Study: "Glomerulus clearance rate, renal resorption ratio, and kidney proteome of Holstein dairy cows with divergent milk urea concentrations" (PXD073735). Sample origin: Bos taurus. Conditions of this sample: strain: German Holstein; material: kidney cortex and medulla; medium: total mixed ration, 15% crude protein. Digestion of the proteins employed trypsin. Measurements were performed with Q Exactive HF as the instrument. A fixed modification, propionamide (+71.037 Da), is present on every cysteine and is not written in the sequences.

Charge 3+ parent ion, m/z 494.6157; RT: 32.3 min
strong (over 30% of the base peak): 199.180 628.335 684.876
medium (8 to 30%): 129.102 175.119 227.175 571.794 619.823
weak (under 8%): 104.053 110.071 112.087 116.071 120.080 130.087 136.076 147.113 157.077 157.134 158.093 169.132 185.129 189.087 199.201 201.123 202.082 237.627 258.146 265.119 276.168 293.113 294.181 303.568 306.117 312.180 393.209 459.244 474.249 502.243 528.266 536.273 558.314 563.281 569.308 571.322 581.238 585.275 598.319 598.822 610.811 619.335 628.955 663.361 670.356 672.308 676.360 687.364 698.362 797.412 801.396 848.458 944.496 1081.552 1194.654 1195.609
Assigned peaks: y1+ (175.119) | y2+ (312.180) | y3+ (459.244) | y4+ (558.314) | y5+ (687.364) | y6+ (801.396) | y8++ (536.273) | y9++ (571.794) | y10++ (628.335) | y11++ (684.876) | b2+ (227.175) | y1-NH3+ (158.093) | y9-NH3++ (563.281) | y10-H2O++ (619.335) | y10-NH3++ (619.823) | y11-NH3++ (676.360) | a2+ (199.180) | int. LA-CO (157.134) | int. LA (185.129) | imm. H (110.071) | imm. R-NH3 (112.087) | imm. F (120.080)
Plausible peptides:
1. ILLANRNEVFHR [99%]
Calculated mass: 1480.8263 Da; Precursor error: -0.7 ppm; Taxon: Bos taurus; Stretches of unproven order: N5-R6